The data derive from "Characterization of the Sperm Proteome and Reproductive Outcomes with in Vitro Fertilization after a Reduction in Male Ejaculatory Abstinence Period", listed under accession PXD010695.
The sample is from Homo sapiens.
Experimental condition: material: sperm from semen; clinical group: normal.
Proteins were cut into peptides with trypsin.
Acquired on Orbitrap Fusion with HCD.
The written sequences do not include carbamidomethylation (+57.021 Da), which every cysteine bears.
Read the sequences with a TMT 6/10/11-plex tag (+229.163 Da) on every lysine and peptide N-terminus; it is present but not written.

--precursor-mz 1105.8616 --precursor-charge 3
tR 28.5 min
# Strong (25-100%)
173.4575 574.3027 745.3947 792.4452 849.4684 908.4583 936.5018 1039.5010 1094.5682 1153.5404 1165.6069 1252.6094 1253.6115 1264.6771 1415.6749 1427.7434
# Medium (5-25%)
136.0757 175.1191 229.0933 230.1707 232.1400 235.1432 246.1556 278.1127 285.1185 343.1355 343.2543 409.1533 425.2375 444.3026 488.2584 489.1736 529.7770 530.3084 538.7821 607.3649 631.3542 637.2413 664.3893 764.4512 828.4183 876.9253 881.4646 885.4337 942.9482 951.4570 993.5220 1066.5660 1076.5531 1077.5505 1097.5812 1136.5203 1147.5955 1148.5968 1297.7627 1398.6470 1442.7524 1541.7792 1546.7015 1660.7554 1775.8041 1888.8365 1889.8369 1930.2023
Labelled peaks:
ion	m/z
y1	175.1191
y2	246.1556
y5	530.3084
y6	631.3542
y7	745.3947
y8	908.4583
y9	1039.5010
y10	1153.5404
y11	1252.6094
y12	1415.6749
y13	1546.7015
y14	1660.7554
y16	1888.8365
b1	343.2543
b2	444.3026
b3	607.3649
b4	664.3893
b5	792.4452
b6	849.4684
b7	936.5018
b8	993.5220
b9	1094.5682
b10	1165.6069
b11	1264.6771
b12	1427.7434
b13	1541.7792
y10-NH3	1136.5203
y12-NH3	1398.6470
b9-H2O	1076.5531
b9-NH3	1077.5505
b10-H2O	1147.5955
a5	764.4512
internal NN	229.0933
internal YN	278.1127
internal NNN	343.1355
internal NMY	409.1533
Imm-Y	136.0757
intact tag	230.1707
b10-H2O M+1	1148.5968
y11 M+1	1253.6115
y16 M+1	1889.8369
Candidates:
1. ITYGQGSGTAVYNNNMYVNMYNTGNIAR, very strong
Mods: only the fixed ones | Molecular formula: C140[13C]4H220N39[15N]O46S2 | Error: -0.7 ppm | Source protein: Olfactomedin-4 (OLFM4, Q6UX06) | Neutral mass: 3314.563 Da